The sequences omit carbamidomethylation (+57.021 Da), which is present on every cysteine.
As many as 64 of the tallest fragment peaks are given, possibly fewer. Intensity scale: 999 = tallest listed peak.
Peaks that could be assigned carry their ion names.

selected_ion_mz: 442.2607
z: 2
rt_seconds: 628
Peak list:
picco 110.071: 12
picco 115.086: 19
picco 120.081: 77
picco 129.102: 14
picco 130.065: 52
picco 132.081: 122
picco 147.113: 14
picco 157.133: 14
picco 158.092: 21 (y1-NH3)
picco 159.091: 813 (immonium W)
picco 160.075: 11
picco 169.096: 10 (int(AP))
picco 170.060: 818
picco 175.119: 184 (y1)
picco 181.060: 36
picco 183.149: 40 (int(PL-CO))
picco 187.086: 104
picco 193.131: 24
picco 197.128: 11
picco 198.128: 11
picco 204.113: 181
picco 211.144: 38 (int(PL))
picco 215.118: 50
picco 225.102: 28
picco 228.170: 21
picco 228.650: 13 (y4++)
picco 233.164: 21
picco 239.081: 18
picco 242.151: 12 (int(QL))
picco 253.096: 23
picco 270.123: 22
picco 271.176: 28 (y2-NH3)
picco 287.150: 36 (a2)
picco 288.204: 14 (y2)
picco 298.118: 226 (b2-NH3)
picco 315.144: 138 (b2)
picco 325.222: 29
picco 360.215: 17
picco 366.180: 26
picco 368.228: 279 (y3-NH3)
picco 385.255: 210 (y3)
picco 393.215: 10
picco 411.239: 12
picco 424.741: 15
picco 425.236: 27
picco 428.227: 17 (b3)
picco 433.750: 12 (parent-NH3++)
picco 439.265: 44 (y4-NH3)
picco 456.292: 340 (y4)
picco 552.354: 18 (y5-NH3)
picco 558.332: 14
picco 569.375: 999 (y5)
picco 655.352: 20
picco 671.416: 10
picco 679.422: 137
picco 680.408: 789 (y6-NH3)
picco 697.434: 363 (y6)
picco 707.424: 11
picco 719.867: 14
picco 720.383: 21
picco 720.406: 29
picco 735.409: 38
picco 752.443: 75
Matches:
1. WQLAPLR (almost certain)
Calculated mass: 882.5076 Da | Mass error: -0.8 ppm | Intensity explained: 68% | Bonds covered: 6 of 6 | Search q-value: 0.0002 | Observed mass: 882.507 Da

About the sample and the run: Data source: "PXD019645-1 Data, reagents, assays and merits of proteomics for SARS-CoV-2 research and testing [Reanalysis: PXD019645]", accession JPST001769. The proteins had been digested by trypsin. Instrument for these spectra: Orbitrap Fusion Lumos.